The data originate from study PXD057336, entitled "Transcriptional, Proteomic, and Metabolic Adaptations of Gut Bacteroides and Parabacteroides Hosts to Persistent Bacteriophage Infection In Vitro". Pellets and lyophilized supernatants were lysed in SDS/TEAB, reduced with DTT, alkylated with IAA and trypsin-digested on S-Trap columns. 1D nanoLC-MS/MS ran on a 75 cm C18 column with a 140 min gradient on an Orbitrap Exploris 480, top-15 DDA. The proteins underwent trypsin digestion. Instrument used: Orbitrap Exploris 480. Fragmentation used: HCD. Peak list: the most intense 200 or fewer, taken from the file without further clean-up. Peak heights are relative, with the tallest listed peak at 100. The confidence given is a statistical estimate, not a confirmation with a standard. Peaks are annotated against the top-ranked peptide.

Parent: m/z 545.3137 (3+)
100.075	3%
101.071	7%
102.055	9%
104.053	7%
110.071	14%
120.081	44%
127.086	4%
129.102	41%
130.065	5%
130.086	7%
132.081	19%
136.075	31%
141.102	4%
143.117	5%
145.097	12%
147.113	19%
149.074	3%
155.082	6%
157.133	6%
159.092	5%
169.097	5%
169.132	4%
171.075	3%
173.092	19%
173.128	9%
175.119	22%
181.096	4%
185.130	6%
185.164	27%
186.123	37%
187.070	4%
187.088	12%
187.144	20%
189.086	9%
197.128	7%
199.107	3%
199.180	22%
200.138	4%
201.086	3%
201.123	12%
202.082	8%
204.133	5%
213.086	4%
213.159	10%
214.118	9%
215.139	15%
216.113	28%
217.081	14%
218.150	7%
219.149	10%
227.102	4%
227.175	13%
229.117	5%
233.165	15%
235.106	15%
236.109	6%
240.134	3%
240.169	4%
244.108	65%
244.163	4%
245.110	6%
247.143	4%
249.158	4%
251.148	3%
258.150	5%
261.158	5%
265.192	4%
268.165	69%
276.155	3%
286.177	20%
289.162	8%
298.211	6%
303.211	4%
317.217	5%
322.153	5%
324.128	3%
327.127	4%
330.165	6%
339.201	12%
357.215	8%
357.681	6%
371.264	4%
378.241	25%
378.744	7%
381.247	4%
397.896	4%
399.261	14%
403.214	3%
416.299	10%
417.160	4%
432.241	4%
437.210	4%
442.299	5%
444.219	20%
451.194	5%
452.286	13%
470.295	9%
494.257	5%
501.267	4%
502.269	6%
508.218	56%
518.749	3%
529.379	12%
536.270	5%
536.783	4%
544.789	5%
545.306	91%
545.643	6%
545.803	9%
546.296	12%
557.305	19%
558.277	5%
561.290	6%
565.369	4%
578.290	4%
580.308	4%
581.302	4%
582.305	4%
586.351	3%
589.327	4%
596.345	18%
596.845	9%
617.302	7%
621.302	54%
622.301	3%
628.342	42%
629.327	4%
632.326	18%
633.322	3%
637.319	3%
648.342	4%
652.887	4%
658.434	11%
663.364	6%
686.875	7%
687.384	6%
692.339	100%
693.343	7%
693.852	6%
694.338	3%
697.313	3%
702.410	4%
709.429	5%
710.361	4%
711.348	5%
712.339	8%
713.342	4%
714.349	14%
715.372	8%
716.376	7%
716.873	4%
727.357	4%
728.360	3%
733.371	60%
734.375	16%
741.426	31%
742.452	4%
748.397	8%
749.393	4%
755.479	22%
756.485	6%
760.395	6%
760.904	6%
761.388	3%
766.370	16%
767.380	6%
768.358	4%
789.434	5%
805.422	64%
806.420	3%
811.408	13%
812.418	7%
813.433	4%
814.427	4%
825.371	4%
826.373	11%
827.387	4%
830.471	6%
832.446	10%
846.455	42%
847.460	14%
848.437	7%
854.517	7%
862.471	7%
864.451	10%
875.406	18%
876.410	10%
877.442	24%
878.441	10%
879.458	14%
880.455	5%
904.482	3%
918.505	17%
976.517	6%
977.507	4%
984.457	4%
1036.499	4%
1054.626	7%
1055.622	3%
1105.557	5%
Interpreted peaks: y6²⁺ = 378.24, y6 = 755.48, y1 = 175.12, y10²⁺ = 596.35, b7 = 766.37, immonium H = 110.07, b2 = 217.08, b8 = 879.46, y4 = 529.38, y5 = 658.43, y3 = 416.30, immonium E = 102.06, y10²⁺ isotope = 596.85, a2 = 189.09, y9 = 1054.63, y6²⁺ isotope = 378.74, y6 isotope = 756.49, b7 isotope = 767.38, b3 = 330.17, b9 = 976.52, b8 isotope = 880.46, y12²⁺ = 709.43, b10 = 1105.56, y4²⁺ = 265.19, y2 = 303.21, y11²⁺ = 652.89, b5 = 580.31, y3-NH3²⁺ = 200.14, y9 isotope = 1055.62
Ranked matches: {"SEILHGELPEIIKR": 0.90}
Chemical formula: C73H124N20O22
Calculated mass: 1632.9199 Da
Precursor error: -0.4 ppm
Intensity explained: 12%
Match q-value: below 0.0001
Precursor neutral mass: 1632.919 Da
Likely co-fragmented peptide: ATILALGEM(ox)R, charge 2, m/z 545.80; its peaks: b2 = 173.09, b3 = 286.18, y2 = 322.15, b4 = 399.26, y3 = 451.19, b5 = 470.30, y4 = 508.22, y5 = 621.30, y6 = 692.34, y7 = 805.42, y8 = 918.51